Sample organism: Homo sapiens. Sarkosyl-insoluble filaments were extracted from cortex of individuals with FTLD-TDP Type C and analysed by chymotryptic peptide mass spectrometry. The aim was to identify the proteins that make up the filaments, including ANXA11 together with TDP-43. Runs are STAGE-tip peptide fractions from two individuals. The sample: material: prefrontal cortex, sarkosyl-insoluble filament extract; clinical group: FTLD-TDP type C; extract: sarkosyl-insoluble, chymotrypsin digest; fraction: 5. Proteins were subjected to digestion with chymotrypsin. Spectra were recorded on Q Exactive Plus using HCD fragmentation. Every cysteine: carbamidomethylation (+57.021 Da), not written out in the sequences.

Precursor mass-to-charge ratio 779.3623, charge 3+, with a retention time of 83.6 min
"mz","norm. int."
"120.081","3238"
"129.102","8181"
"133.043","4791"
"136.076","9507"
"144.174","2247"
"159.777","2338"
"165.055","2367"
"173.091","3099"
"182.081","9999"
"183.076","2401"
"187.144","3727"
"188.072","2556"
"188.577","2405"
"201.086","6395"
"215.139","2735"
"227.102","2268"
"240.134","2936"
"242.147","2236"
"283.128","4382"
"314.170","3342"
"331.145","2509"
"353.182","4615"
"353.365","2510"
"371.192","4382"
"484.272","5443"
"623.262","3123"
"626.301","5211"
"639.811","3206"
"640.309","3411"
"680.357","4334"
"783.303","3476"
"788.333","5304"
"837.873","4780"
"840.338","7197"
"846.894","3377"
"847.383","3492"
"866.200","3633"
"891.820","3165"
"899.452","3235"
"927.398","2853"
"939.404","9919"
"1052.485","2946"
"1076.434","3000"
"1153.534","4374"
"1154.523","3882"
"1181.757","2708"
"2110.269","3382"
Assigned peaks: y1 +Y 182.081; y2 +T 283.128; y7 840.338; y8 +V 939.404; y9 +L 1052.485; y10 +T 1153.534; y16++ 846.894; b2 +EA 201.086; b3 +L 314.170; b4 +G 371.192; b5 +L 484.272; y16-H2O++ 837.873; b2-H2O 183.076; b4-H2O 353.182; b6-H2O 626.301; a2 173.091; internal-TL-CO 187.144; internal-TL 215.139; internal-PE 227.102; internal-ALG 242.147; internal-GLC 331.145; immonium C(cam) 133.043; immonium Y 136.076
Proposed peptide: EALGLCPEGQGATLVDRGDNTY
Reliability: 99%
Modified residues: only the fixed ones
Backbone bonds with an ion: 11 of 21
Protein: Sterol carrier protein 2 (SCP2, P22307)
Taxon: Homo sapiens
Observed mass: 2335.065 Da